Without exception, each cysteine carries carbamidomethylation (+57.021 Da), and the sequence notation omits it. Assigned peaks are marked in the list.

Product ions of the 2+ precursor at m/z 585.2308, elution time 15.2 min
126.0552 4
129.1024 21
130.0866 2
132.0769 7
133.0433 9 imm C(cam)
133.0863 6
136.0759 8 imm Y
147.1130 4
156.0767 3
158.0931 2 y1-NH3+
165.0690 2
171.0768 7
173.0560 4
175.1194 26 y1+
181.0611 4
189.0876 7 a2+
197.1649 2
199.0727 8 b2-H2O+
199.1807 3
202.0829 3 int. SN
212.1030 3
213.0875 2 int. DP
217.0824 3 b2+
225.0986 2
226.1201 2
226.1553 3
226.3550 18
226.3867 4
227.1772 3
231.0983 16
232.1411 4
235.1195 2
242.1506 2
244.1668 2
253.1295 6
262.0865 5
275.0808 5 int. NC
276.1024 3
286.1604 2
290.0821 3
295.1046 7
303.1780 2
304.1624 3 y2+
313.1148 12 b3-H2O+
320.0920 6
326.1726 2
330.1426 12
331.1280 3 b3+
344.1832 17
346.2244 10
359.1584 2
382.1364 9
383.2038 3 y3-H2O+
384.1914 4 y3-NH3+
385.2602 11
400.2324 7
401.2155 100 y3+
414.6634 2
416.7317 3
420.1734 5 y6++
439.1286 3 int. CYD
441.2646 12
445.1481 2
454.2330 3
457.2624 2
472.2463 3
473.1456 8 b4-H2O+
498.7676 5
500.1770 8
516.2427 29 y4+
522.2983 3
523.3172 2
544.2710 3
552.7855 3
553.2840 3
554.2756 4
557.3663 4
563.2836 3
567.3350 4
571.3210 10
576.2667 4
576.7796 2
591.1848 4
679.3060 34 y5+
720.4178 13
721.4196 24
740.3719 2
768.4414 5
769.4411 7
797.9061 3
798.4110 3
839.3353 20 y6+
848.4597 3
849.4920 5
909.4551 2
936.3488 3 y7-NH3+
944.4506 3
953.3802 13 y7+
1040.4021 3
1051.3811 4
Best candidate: ESNCYDPER (0.99)
Modifications: only the fixed ones | Elemental formula: C46H68N14O20S | Monoisotopic mass: 1168.4455 Da | Bonds covered: 7 of 8 | Protein: Clathrin heavy chain 1 (CLTC, Q00610) | Organism: Homo sapiens

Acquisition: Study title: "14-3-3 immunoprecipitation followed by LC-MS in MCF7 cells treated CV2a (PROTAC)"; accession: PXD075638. Origin (species): Homo sapiens. The protease here was trypsin. For these measurements the instrument was Orbitrap Exploris 480 and fragmentation was done by HCD.